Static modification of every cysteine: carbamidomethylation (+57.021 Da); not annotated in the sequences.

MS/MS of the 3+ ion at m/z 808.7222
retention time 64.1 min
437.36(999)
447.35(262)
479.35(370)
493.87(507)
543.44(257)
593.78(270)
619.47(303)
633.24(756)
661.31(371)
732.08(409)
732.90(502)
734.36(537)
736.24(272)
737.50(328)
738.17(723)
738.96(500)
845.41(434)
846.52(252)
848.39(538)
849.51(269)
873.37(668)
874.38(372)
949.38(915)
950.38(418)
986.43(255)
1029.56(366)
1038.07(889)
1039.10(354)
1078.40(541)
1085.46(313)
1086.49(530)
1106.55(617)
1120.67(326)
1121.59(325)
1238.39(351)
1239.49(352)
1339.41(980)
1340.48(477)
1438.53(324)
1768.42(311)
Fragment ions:
y3 447.35
y5 633.24
y6 734.36
y7 848.39
y8 949.38
y9 1078.40
y10 1238.39
y11 1339.41
y12 1438.53
y18++ 1038.07
y19++ 1106.55
b4 479.35
b7 736.24
b8++ 437.36
b9 986.43
b9++ 493.87
b10 1085.46
b10++ 543.44
b11++ 593.78
b20++ 1120.67
b6-H2O or y11-H2O++ 661.31
b13++ or y19+++ 738.17
b8 or y15++ 873.37
y7 isotope 849.51
y8 isotope 950.38
y11 isotope 1340.48
Putative peptide: VLHEAEGHIVTCETNTGEVYR(+10)
Estimated confidence: 0.99
Competing matches: -
PTMs: a heavy SILAC label on R21 | Molecular formula: C96[13C]6H160N26[15N]4O36S | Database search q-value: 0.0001 | Measured neutral mass: 2423.145 Da | Order not fixed by the main ion series: V1-L2, A5-G7, G17-E18, V19-Y20

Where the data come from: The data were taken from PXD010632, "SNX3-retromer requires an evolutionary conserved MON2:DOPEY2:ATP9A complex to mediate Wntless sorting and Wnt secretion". This one is from Homo sapiens. Sample details: strain: RPE-1; material: cell lysate; extract: GFP nanotrap immunoprecipitation; silac channels: GFP (light), GFP-SNX3 (medium), GFP-SNX12 (heavy). The proteins were cleaved with trypsin. MS instrument: LTQ Orbitrap Velos | fragmentation: CID. The fragment scans are low resolution (about ±0.5 m/z).